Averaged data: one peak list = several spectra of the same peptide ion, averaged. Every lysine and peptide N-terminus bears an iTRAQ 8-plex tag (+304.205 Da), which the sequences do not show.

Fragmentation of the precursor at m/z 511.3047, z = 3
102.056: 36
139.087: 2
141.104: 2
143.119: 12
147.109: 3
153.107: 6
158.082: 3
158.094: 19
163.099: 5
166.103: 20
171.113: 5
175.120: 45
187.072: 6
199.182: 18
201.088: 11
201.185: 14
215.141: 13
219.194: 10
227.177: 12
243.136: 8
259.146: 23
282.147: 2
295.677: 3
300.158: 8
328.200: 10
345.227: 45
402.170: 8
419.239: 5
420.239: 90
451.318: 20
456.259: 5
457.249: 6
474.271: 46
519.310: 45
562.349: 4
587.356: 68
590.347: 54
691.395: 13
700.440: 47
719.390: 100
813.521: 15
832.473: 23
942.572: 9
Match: DVAEILLEGLR
Confidence: 99%
Close rivals: none in contention
Modified residues: only the fixed ones
Molecular formula: C61[13C]7H118N17[15N]O21
Monoisotopic mass: 1530.8924 Da
Share of listed intensity explained: 86%
Bonds covered: 9 of 10
From protein: Glutamine--fructose-6-phosphate aminotransferase [isomerizing] (glmS, P17169)
Species: Escherichia coli
Residues the ladder does not order: G9-L10
Fragment assignments:
mz,ion
102.056,imm(E)
143.119,int(VA-CO)
158.094,y1-NH3
171.113,int(VA)
175.120,y1
187.072,int(EG)
199.182,int(IL-CO)
201.088,int(AE)
215.141,int(EI-CO)
227.177,int(IL)
243.136,int(EI)
282.147,int(VAE-H2O)
300.158,int(VAE)
328.200,y3-NH3
345.227,y3
420.239,b1
456.259,y4-H2O
457.249,y4-NH3
474.271,y4
519.310,b2
562.349,a3
587.356,y5
590.347,b3
691.395,a4
700.440,y6
719.390,b4
813.521,y7
832.473,b5
942.572,y8

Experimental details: Organism: Escherichia coli. Peptide fragmentation: HCD.